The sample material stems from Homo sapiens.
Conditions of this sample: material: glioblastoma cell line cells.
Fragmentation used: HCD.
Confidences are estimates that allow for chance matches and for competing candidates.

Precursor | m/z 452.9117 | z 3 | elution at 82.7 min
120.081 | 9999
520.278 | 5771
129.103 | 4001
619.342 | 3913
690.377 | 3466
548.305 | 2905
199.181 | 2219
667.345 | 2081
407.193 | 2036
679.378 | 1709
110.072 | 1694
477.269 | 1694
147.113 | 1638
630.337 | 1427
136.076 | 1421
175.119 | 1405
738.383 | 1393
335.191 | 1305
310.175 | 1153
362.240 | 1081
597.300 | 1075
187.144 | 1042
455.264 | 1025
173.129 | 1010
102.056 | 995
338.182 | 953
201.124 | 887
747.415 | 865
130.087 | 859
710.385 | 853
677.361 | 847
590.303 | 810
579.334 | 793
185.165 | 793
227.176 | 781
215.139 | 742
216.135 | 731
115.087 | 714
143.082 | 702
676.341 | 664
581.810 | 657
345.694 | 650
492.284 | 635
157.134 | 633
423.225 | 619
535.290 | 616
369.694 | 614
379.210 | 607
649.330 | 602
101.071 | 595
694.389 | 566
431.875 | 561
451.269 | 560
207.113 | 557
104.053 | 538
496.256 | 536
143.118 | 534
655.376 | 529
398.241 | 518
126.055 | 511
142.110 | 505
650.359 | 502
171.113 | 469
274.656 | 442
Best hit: PPPDIFAAADSKK, almost certain, 99%
Monoisotopic mass: 1355.7085 Da
Error: +3.5 ppm
Protein match: AT-rich interactive domain-containing protein 1A (ARID1A, O14497)
Species: Homo sapiens
Order taken from the database: P3-D4, S11-K12
Fragment annotation: {"120.081": "F immonium", "520.278": "b5", "129.103": "y1-H2O", "619.342": "y6", "690.377": "y7", "548.305": "y5", "667.345": "b6", "407.193": "b4", "477.269": "y4", "147.113": "y1", "630.337": "y12²⁺", "738.383": "b7", "310.175": "y6²⁺", "362.240": "y3", "597.300": "b12-NH3²⁺", "130.087": "y1-NH3", "710.385": "a7", "216.135": "internal SK", "115.087": "internal AA-CO", "143.082": "internal AA", "581.810": "y11²⁺", "345.694": "y7²⁺", "492.284": "a5", "423.225": "internal PPDI", "649.330": "b6-H2O", "274.656": "y5²⁺"}